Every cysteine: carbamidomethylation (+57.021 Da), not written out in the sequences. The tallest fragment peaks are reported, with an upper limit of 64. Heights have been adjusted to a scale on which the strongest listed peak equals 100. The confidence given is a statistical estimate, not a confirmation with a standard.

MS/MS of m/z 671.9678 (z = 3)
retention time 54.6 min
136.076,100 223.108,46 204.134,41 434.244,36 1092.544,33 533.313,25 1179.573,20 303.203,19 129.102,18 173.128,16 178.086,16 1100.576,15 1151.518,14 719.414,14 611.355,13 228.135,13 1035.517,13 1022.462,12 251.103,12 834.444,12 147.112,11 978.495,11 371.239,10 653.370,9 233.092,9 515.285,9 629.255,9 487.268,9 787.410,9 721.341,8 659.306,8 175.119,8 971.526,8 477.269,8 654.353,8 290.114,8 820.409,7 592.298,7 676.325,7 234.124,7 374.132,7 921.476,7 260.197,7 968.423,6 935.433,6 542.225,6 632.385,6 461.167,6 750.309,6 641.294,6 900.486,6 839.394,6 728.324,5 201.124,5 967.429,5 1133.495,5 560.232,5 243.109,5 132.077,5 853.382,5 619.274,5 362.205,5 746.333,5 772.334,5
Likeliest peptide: NQDTQYLESDVEDSKDK (99%)
Modified residues: none | Theoretical neutral mass: 2012.8811 Da | Error: +0.2 ppm | From protein: Uncharacterized protein (g.18179, A0A1B6FYU9) | Location: 491-507 | Measured neutral mass: 2012.882 Da | Residues the ladder does not order: N1-Q2, D3-Y6, S14-D16
Matched peaks: 129.102 -> y1-H2O | 136.076 -> immonium Y | 147.112 -> y1 | 243.109 -> b2 | 477.269 -> y4 | 592.298 -> y5 | 721.341 -> y6 | 750.309 -> b6 | 820.409 -> y7 | 935.433 -> y8 | 1022.462 -> y9 | 1133.495 -> y10-H2O | 1151.518 -> y10
Further peaks fit a co-eluting peptide: YSGGGSDSVVMVGK, charge 2, m/z 671.82; its peaks: 204.134 -> y2 | 251.103 -> b2 | 303.203 -> y3 | 434.244 -> y4 | 533.313 -> y5 | 632.385 -> y6 | 719.414 -> y7 | 834.444 -> y8 | 921.476 -> y9 | 978.495 -> y10 | 1035.517 -> y11 | 1092.544 -> y12 | 1179.573 -> y13

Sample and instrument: Recorded for this sample: organism: Cuerna striata; material: spermatostyles (pooled from several males); extract: SDS-PAGE gel slice, in-gel tryptic digest; fraction: gel slice 2. The proteins underwent trypsin digestion. Measured on Orbitrap Fusion Lumos.